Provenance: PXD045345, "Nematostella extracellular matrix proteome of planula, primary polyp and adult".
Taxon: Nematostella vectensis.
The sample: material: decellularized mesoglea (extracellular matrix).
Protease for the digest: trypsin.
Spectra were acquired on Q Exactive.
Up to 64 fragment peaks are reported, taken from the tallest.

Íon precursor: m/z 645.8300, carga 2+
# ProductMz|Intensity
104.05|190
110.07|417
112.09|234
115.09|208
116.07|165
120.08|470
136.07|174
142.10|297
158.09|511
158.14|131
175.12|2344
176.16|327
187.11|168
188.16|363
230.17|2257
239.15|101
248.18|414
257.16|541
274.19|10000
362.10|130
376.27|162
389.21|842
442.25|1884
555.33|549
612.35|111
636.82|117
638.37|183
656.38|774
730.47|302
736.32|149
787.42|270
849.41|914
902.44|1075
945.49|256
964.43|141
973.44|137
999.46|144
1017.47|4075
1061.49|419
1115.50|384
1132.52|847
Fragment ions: 175.12 y1 +R; 274.19 y2 +V; 389.21 y3 +D; 736.32 y6 +TMD; 849.41 y7 +L; 964.43 y8 +N[Deamidated]; 442.25 b2 +[TMT6plex]-PN[Deamidated]; 555.33 b3 +L; 656.38 b4 +T; 787.42 b5 +M; 902.44 b6 +D; 1017.47 b7 +D; 158.09 y1-NH3; 257.16 y2-NH3; 638.37 b4-H2O; 999.46 b7-H2O; 636.82 p-H2O 2+; 362.10 int(MDD); 104.05 Imm-M; 112.09 Imm-R-NH3; 230.17 cleaved tag
Peptide call: [TMT6plex]-PN[Deamidated]LTMDDVR (confident, 99%)
Modified residues: a TMT 6/10/11-plex tag on the N-terminus and deamidation on N2 | Formula: C51[13C]4H92N13[15N]O19S | Mass error: -2.6 ppm | Bonds covered: 8 of 8 | Protein: Uncharacterized protein (NEMVEDRAFT_v1g243450, A7S7W7) | Position in protein: 2-10 | Protein's organism: Nematostella vectensis | Order not shown by the fragments: none